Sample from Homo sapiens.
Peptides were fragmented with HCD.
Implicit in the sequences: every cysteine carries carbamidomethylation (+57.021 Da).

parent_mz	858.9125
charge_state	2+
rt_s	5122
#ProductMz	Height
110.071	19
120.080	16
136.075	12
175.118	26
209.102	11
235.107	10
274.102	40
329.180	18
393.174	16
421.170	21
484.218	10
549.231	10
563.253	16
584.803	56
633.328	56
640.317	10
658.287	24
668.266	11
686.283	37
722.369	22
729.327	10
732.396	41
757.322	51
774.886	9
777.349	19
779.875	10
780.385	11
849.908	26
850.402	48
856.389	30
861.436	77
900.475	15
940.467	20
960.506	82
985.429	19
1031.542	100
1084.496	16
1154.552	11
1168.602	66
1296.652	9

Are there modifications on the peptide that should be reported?
No, none.

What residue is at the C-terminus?
R (arginine).

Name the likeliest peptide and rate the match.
{"SADFQHAVEVGSTNVR": "99%"}

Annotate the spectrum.
y1 = 175.118, y6 = 633.328, y7 = 732.396, y8 = 861.436, y9 = 960.506, y10 = 1031.542, y11 = 1168.602, y11^2 = 584.803, y12 = 1296.652, y13^2 = 722.369, y14^2 = 779.875, b3 = 274.102, b4 = 421.170, b5 = 549.231, b6 = 686.283, b7 = 757.322, b8 = 856.389, b9 = 985.429, b10 = 1084.496, y12-NH3^2 = 640.317, b9-H2O^2 = 484.218, a4 = 393.174, a6 = 658.287, a7 = 729.327, precursor-H2O^2 = 849.908, precursor-NH3^2 = 850.402, int HA = 209.102, imm H = 110.071, imm F = 120.080

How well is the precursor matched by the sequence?
The mass error is -7.1 ppm, as the calculated m/z is 858.9186.

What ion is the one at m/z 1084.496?
mz=1084.496; ion=b10; description=the first 10 residues (SADFQHAVEV), charge 1+

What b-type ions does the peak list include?
b3, b4, b5, b6, b7, b8, b9 and b10.

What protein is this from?
Pyridoxal phosphate homeostasis protein (PLPBP, O94903), residues 226 to 241.